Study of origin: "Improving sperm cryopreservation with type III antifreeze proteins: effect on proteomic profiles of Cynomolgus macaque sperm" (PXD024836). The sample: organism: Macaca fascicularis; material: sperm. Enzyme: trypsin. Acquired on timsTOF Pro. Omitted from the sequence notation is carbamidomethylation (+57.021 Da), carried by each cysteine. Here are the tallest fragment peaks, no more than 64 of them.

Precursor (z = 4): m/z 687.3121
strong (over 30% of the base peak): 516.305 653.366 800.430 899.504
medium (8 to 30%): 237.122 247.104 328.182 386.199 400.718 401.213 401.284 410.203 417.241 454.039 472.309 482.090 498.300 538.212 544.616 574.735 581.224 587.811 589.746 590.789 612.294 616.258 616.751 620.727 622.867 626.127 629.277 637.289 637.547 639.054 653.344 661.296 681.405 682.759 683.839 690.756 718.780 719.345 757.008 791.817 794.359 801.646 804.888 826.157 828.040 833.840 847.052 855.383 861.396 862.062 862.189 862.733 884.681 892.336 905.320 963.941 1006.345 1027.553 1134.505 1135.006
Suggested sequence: YTTLSCRPCDEGMFQVFHDLLR isolated at M+1 85%; else anything else 15%
Mods: only the fixed ones
Molecular formula: C119H181N33O36S3
Monoisotopic mass: 2744.2509 Da
Share of listed intensity explained: 38%
Backbone bonds with an ion: 9 of 21
Observed mass: 2745.219 Da (M+1 peak)
Order taken from the database: T2-G12, L20-R22
Fragment matches:
800.430 → y6
653.366 → y5
516.305 → y4
899.504 → y7
861.396 → y21+++
1027.553 → y8
587.811 → y9++
401.284 → y3
653.344 → y10++
237.122 → a2
400.718 → y6++
247.104 → b2-H2O
498.300 → y4-H2O